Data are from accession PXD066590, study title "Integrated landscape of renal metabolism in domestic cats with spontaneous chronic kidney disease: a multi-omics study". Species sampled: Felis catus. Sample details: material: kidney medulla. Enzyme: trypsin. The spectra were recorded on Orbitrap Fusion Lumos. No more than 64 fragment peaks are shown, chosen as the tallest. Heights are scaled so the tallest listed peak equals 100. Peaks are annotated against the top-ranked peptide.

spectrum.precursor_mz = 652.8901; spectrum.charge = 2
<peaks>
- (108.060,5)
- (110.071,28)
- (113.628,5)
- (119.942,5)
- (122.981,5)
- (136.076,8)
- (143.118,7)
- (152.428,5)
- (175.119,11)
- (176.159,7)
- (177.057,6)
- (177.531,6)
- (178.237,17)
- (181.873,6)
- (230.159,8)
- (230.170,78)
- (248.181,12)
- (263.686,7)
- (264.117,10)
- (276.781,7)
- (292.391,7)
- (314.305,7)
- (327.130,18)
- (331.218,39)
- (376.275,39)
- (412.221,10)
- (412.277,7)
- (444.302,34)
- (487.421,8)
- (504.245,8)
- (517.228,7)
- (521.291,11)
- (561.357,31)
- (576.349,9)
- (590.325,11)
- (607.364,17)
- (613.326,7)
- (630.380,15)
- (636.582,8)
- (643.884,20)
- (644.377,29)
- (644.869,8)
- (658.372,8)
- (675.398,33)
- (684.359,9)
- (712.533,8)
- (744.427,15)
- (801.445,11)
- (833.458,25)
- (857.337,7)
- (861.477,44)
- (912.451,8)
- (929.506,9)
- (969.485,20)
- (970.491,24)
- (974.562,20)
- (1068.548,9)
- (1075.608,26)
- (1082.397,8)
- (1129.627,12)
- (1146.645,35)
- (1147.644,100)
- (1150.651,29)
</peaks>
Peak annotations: {"y1 +K(+229.16)": 376.275, "y3 +GQ": 561.357, "y4 +N": 675.398, "y5 +W": 861.477, "y6 +L": 974.562, "b1 +(+229.16)-T": 331.218, "b2 +L": 444.302, "b3 +W": 630.380, "b4 +N": 744.427, "b5 +G": 801.445, "b6 +Q": 929.506, "y4-NH3": 658.372, "parent-H2O²⁺": 643.884, "parent-NH3²⁺": 644.377, "tag ion": 230.170}
Match: (+229.16)-TLWNGQK(+229.16) (prob. 99%)
Modifications: a TMT 6/10/11-plex tag on the N-terminus and a TMT 6/10/11-plex tag on K7
Monoisotopic mass: 1303.7654 Da
Mass error: +0.2 ppm
Matched intensity: 40%
Observed mass: 1303.766 Da
Order not shown by the fragments: none